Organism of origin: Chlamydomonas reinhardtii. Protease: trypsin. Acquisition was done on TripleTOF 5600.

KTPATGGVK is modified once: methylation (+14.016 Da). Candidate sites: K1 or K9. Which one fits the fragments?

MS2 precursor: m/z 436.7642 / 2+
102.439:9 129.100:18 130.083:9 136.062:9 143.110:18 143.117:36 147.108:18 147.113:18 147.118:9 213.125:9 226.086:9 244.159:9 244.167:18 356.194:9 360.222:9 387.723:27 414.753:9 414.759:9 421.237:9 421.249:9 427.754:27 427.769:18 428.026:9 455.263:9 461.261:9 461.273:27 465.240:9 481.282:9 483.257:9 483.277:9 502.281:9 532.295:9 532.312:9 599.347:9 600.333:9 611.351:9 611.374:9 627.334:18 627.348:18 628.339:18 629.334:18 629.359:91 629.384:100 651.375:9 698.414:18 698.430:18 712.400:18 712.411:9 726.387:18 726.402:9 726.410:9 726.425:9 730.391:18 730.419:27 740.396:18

Looking at y(5) at 461.273, y(7) at 629.359 and y(8) at 730.419, the match is with K1, not with K9. K1 is the site: K(me)TPATGGVK.

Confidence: high
Explained peaks:
629.36	y(7)
427.75	precursor-H2O 2+
461.27	y(5)
730.42	y(8)
147.11	y(1)
244.17	b(2)
627.35	b(7)
712.40	y(8)-H2O
360.22	y(4)
483.26	int PATGGV
532.31	y(6)
611.35	y(7)-H2O
726.41	b(8)